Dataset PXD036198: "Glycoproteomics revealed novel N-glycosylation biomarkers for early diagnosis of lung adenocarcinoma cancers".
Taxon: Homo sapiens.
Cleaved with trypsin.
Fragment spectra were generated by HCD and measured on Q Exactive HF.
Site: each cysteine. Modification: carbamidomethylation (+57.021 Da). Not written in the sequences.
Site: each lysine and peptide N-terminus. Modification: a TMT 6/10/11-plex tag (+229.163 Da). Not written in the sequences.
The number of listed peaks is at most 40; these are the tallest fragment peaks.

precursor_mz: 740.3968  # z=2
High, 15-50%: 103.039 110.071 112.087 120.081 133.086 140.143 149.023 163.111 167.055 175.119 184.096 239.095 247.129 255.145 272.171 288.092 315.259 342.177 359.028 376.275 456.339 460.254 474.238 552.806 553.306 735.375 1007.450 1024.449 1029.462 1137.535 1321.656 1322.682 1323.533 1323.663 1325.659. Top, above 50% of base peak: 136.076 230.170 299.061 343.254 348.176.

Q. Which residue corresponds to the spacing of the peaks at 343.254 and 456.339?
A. Difference 113.085, in line with leucine or isoleucine (L/I) (residue mass 113.084).

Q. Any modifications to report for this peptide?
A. Yes. Modification entry: deamidation on Q4.

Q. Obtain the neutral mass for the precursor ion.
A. M = (m/z − 1.00728) × 2 = 1478.779 Da.

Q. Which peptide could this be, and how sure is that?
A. LICQ(deam)ATGFSPR - 0.98

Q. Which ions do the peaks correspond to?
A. 112.087 [imm R-NH3]; 120.081 [imm F]; 175.119 [y1+]; 230.170 [cleaved tag]; 255.145 [y2-NH3+]; 272.171 [y2+]; 315.259 [a1+]; 342.177 [y3-NH3+]; 343.254 [b1+]; 456.339 [b2+]; 735.375 [y7+]; 1024.449 [y9+]; 1137.535 [y10+]

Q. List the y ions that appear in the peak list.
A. y1, y2, y7, y9 and y10.